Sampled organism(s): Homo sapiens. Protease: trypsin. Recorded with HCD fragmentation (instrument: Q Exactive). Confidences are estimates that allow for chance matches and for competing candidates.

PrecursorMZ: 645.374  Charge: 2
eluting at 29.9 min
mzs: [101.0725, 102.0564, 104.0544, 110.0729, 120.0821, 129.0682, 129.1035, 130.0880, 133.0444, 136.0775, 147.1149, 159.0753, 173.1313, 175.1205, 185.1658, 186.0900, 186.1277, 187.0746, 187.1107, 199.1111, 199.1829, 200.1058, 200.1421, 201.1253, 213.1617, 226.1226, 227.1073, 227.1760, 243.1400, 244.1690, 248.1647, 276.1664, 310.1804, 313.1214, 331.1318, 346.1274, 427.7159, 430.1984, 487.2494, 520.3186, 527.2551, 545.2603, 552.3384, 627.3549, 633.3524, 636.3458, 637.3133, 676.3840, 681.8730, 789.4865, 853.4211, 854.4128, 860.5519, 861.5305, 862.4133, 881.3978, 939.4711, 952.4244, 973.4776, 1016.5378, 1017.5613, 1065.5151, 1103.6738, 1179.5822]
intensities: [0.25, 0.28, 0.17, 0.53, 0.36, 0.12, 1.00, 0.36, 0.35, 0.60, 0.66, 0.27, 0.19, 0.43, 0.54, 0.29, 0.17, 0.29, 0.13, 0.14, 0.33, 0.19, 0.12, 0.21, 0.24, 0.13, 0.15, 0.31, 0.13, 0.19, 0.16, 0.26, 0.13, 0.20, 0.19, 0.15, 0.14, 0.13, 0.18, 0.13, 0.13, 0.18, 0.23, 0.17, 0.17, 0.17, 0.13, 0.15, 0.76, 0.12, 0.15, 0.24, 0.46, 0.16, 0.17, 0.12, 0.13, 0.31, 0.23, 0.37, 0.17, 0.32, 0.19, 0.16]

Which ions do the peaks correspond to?
- y1 +K, 147.1149
- y2 +Y, 310.1804
- y4 +PL, 520.3186
- y7 +ALR, 860.5519
- y10 +SGV, 1103.6738
- y10 2+, 552.3384
- b2 +DA, 187.0746
- b4 +SG, 331.1318
- b5 +V, 430.1984
- y1-H2O, 129.1035
- y1-NH3, 130.0880
- b4-H2O, 313.1214
- a2, 159.0753
- immonium Y, 136.0775

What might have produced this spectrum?
#1 DASGVALRPLYK: 0.99

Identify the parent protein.
Lethal(2) giant larvae protein homolog 1 (LLGL1, Q15334), residues 461 to 472.